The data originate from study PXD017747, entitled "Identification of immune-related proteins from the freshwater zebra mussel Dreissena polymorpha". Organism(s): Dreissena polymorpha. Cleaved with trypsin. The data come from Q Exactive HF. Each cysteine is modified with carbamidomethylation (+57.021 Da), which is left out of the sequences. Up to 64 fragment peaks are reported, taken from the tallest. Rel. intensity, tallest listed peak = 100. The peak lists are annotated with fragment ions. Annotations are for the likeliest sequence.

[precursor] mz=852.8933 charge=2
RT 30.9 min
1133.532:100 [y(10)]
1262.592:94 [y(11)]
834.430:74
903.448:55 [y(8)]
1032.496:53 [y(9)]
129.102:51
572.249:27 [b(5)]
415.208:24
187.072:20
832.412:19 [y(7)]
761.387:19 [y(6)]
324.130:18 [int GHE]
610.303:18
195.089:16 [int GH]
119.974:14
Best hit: FTGHETEAAQTRDEL
Assignment confidence: good
Other contenders: none close
Molecular formula: C71H109N21O28
Theoretical neutral mass: 1703.7751 Da
Precursor error: -1.8 ppm
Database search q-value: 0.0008
Observed mass: 1703.772 Da
Order not fixed by the main ion series: F1-H4, Q10-L15